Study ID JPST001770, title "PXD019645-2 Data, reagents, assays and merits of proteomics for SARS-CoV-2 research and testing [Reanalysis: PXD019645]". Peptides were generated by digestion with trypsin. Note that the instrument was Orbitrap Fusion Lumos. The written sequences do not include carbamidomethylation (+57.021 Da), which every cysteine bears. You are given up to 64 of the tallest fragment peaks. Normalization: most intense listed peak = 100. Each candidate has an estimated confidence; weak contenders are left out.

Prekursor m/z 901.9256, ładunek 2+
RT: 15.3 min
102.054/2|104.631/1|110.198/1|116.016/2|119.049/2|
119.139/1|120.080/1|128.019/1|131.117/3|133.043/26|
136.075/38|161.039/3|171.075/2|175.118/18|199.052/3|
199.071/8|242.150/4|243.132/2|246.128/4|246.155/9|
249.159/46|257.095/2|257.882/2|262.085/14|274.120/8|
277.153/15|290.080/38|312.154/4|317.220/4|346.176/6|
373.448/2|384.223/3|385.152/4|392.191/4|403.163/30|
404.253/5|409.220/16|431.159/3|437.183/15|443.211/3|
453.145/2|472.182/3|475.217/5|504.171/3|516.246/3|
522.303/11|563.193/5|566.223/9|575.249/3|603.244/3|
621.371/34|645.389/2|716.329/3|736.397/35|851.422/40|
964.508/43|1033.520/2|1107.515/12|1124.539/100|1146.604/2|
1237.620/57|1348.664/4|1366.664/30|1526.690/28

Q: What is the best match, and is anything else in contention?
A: YLCELCLDDVLYAR [almost certain]

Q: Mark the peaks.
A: 102.054 immonium E | 133.043 immonium C(cam) | 136.075 immonium Y | 175.118 y_1 | 243.132 int. EL | 246.128 int. LC-CO | 246.155 y_2 | 249.159 a_2 | 262.085 int. CE-CO | 274.120 int. LC | 277.153 b_2 | 290.080 int. CE | 385.152 int. LCE-H2O | 392.191 y_3-NH3 | 403.163 int. LCE | 409.220 y_3 | 437.183 b_3 | 443.211 int. LDDV | 504.171 int. CLDD | 516.246 int. LCEL | 522.303 y_4 | 563.193 int. CELC | 566.223 b_4 | 621.371 y_5 | 736.397 y_6 | 851.422 y_7 | 964.508 y_8 | 1107.515 y_9-NH3 | 1124.539 y_9 | 1237.620 y_10 | 1348.664 y_11-H2O | 1366.664 y_11 | 1526.690 y_12

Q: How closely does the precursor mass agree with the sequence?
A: Calc. m/z 901.9262, error -0.7 ppm.

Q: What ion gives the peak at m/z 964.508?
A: The ion y_8 accounts for m/z 964.508: the last 8 residues (LDDVLYAR), charge 1+.

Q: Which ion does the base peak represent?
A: m/z 1124.539 = y_9; the last 9 residues (CLDDVLYAR), charge 1+.